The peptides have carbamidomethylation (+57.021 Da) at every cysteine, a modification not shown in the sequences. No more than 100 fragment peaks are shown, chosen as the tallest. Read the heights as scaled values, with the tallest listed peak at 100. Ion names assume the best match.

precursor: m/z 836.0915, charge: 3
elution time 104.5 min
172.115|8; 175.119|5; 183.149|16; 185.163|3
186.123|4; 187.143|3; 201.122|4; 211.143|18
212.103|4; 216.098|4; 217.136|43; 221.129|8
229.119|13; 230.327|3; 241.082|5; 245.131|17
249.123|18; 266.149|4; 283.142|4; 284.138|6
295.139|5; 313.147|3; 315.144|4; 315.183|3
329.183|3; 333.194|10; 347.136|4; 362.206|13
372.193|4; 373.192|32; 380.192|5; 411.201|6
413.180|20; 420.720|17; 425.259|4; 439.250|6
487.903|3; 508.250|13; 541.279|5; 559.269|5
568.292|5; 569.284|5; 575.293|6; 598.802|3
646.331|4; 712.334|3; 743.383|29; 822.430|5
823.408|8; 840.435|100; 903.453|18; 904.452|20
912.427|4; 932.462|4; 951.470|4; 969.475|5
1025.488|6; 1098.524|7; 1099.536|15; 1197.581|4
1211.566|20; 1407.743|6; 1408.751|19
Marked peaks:
m/z 183.15: PL-CO internal
m/z 201.12: VE-CO internal
m/z 211.14: PL internal
m/z 217.14: a2
m/z 229.12: VE internal
m/z 245.13: b2
m/z 266.15: PPA internal
m/z 283.14: PAN internal
m/z 284.14: PW internal
m/z 315.14: QW internal
m/z 315.18: y2-H2O
m/z 333.19: y2
m/z 372.19: y6^2
m/z 373.19: b3
m/z 380.19: PPAN internal
m/z 411.20: PANQ internal
m/z 413.18: PWE internal
m/z 420.72: y7^2
m/z 508.25: PPANQ internal
m/z 541.28: b8-H2O^2
m/z 559.27: b4
m/z 575.29: y4
m/z 598.80: b9^2
m/z 646.33: y5
m/z 743.38: y6
m/z 823.41: y7-NH3
m/z 840.44: y7
m/z 951.47: y8-H2O
m/z 969.48: y8
m/z 1098.52: y9
m/z 1099.54: b8
m/z 1197.58: y10
m/z 1407.74: y12
m/z 1408.75: b11
Assignment: MIQWKPWEPLVEEPPANQWK
Match confidence: 0.99
Modifications: none
Matched intensity: 70%
Cleavages seen: 13 of 19
Observed mass: 2505.253 Da
Order not fixed by the main ion series: M1-I2, K5-E8, N17-Q18, W19-K20

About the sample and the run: The sample was taken from Felis catus. Sample conditions: material: brain tissue; health: healthy. enzyme=trypsin. Fragmentation by HCD; spectra measured on Q Exactive HF.